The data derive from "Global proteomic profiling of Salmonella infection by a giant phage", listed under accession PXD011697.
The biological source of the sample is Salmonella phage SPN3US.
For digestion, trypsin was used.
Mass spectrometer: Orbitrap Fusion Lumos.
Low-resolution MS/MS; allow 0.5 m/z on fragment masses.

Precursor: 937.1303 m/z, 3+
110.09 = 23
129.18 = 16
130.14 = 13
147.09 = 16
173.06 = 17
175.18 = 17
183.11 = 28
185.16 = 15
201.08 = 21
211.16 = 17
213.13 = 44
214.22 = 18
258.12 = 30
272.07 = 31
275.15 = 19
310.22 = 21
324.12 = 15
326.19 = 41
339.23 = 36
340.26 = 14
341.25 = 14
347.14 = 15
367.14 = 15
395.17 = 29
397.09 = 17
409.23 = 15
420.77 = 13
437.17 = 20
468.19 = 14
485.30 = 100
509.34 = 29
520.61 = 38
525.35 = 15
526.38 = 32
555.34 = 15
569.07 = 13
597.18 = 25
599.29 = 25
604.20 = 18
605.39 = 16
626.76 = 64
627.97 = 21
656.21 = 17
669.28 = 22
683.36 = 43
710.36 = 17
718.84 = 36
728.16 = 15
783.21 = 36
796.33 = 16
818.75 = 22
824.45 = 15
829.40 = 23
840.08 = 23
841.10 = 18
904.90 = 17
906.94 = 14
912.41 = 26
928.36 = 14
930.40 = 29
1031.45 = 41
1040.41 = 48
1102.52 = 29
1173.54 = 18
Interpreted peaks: Imm-H 110.09, y1 147.09, a2 173.06, b2-H2O 183.11, b2 201.08, b3 258.12, y2 275.15, a4 367.14, b4 395.17, y4 485.30, b9++ 520.61, y5 599.29, b11++ 626.76, b6 656.21, b12++ 683.36, b13++ 718.84, b14++ 783.21, b15++ 818.75, y7 829.40, b8 912.41, y8 930.40, y9 1031.45, b9 1040.41, y10 1102.52, y11 1173.54
Proposed peptide: AEGHNFK(+57.02)AQPDLAEAAATTTENPLQK
Match confidence: 90%
Calculated monoisotopic mass: 2808.3679 Da; Mass error: +0.4 ppm; Bonds covered: 19 of 25; Precursor neutral mass: 2808.369 Da; Order taken from the database: A1-E2, N5-F6, K7-A8, P10-D11, T20-E21, P23-L24